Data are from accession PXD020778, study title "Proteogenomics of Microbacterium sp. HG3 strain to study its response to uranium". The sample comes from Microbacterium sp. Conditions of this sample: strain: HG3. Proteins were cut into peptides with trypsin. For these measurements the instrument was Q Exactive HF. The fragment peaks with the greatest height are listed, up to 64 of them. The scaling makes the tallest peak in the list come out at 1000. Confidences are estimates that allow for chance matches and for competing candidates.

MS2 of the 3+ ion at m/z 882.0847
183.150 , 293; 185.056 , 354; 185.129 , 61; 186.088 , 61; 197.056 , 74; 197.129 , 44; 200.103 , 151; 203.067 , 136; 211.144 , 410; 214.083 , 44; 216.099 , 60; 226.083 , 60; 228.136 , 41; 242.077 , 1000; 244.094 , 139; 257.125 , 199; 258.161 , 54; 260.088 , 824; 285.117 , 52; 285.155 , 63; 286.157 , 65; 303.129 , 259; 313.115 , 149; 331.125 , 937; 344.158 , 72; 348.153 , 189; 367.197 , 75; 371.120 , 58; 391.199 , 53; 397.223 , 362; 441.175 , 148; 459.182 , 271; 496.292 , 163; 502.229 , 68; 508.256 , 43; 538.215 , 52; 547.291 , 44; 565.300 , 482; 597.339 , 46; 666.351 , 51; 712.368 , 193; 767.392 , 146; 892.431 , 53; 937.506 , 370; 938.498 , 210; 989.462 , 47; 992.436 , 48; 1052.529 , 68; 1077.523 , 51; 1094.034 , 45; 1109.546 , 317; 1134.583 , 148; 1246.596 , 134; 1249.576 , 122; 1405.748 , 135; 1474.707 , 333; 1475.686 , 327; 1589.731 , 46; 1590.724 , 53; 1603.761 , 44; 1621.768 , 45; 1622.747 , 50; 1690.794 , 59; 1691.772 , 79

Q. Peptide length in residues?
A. 25 amino acid residues.

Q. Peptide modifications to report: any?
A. Modified: yes (deamidation on N16).

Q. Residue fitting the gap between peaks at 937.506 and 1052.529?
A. Taking the difference yields 115.023, in agreement with asparagine (N) with deamidation, residue mass 115.027.

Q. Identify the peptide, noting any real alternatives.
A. {"DSGAQPLWVTDPMHGN(deam)GITTPTGYK": "98%"}

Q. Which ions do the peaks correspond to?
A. 183.150 is PL-28 internal, 185.056 is b(2)-18, 200.103 is AQ internal, 203.067 is b(2), 211.144 is PL internal, 216.099 is SGA internal, 242.077 is b(3)-18, 257.125 is GAQ internal, 258.161 is WV-28 internal, 260.088 is b(3), 286.157 is WV internal, 303.129 is a(4), 313.115 is b(4)-18, 331.125 is b(4), 344.158 is SGAQ internal, 367.197 is y(3), 397.223 is PLW internal, 441.175 is b(5)-18, 459.182 is b(5), 496.292 is PLWV internal, 502.229 is WVTD internal, 547.291 is y(5)-18, 565.300 is y(5), 597.339 is PLWVT internal, 666.351 is y(6), 712.368 is PLWVTD internal, 767.392 is y(7), 937.506 is y(9), 1052.529 is y(10), 1109.546 is y(11), 1246.596 is y(12), 1249.576 is b(24)(2+), 1474.707 is y(14), 1589.731 is y(15), 1590.724 is y(15) 13C, 1690.794 is y(16)